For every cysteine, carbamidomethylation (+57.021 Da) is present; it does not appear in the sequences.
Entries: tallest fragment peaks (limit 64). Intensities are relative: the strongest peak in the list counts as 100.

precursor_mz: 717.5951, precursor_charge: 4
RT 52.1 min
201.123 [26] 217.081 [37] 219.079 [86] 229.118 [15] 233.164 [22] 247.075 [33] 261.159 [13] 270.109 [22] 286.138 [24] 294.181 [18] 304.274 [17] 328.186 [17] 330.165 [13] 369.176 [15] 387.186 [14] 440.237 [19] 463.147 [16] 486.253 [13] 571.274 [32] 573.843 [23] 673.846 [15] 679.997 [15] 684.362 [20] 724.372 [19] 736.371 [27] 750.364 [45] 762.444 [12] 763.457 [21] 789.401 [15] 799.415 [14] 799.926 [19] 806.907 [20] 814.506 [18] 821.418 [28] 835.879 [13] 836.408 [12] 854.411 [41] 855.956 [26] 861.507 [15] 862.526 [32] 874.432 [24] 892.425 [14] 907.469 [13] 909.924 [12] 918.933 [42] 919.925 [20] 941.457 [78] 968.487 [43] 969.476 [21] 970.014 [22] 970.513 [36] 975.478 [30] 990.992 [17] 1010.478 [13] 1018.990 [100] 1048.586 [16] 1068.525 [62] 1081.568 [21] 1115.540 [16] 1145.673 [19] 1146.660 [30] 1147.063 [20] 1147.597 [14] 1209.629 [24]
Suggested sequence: DMTDLGVVSLEMETHQIFHLMHQR
Confidence: 99%
Lower-ranked matches: -
Calculated monoisotopic mass: 2866.3564 Da
Error: -1.8 ppm
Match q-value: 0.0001
Protein match: Phosphorylase family protein (TGGT1_310640, A0A125YRW3)
Organism: Toxoplasma gondii
Residues whose order the peaks leave open: D1-M2, T3-D4, L5-V7, M12-E13, H22-R24
Labelled peaks:
  201.123 SL internal
  217.081 TD internal
  219.079 a2
  229.118 DL internal
  233.164 IF-28 internal
  247.075 b2
  261.159 IF internal
  286.138 y4^2
  330.165 TDL internal
  387.186 TDLG internal
  440.237 y3
  463.147 b4
  571.274 y4
  673.846 y10^2
  684.362 y5
  724.372 y11^2
  821.418 y6
  854.411 y13^2
  874.432 y22^3
  909.924 y14-18^2
  918.933 y14^2
  968.487 y7
  975.478 y15^2
  1010.478 y16-17^2
  1018.990 y16^2
  1068.525 y17^2
  1081.568 y8
  1209.629 y9

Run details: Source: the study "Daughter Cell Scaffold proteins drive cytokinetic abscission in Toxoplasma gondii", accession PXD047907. The sample derives from Toxoplasma gondii GT1. Conditions of this sample: material: tachyzoites. The sample was digested using trypsin. Instrument | Q Exactive.